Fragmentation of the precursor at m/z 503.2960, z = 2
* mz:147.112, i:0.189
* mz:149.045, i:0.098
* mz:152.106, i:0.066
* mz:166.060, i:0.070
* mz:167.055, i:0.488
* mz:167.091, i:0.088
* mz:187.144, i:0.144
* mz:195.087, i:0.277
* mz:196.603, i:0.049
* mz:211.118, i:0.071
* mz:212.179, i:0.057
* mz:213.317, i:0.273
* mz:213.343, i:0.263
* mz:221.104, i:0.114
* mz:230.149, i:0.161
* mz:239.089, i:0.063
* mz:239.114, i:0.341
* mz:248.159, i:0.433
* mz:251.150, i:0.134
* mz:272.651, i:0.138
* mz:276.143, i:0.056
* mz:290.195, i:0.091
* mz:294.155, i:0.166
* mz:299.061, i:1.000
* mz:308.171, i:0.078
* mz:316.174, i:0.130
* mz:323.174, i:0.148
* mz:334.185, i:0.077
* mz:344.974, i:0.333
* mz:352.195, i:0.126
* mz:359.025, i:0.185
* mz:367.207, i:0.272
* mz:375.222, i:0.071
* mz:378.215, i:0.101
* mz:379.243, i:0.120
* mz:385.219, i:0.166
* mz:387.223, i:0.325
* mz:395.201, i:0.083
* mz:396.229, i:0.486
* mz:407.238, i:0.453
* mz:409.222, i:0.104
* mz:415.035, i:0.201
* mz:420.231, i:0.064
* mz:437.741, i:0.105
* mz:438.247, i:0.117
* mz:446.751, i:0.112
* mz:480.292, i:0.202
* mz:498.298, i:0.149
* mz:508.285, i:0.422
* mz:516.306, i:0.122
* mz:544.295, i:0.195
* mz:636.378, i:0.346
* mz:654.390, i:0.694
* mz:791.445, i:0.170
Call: LTHGVLHTK
Est. probability: 99%
PTMs: none; Elemental formula: C45H76N14O12; Monoisotopic mass: 1004.5767 Da; Precursor mass error: +0.7 ppm; Matched intensity: 59%; Bond coverage: 8 of 8; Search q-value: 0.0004; Taxon: Homo sapiens; Measured neutral mass: 1004.577 Da
Labelled peaks:
* 147.112 = y(1)
* 248.159 = y(2)
* 385.219 = y(3)
* 498.298 = y(4)
* 654.390 = y(6)
* 791.445 = y(7)
* 396.229 = y(7)^2+
* 446.751 = y(8)^2+
* 352.195 = b(3)
* 409.222 = b(4)
* 508.285 = b(5)
* 230.149 = y(2)-H2O
* 367.207 = y(3)-H2O
* 480.292 = y(4)-H2O
* 636.378 = y(6)-H2O
* 387.223 = y(7)-H2O^2+
* 437.741 = y(8)-H2O^2+
* 438.247 = y(8)-NH3^2+
* 334.185 = b(3)-H2O
* 187.144 = a(2)
* 167.091 = internal-HG-CO
* 195.087 = internal-HG
* 211.118 = internal-TH-CO
* 221.104 = internal-TH-H2O
* 239.114 = internal-TH
* 251.150 = internal-LH
* 294.155 = internal-HGV
* 395.201 = internal-THGV
* 407.238 = internal-HGVL

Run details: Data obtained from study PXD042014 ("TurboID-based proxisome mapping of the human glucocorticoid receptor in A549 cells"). Origin (species): Homo sapiens. Conditions of this sample: strain: A549; material: cells; extract: streptavidin pull-down of biotinylated proteins. The digesting enzyme was trypsin. Spectra were acquired by HCD fragmentation; the instrument was Q Exactive HF.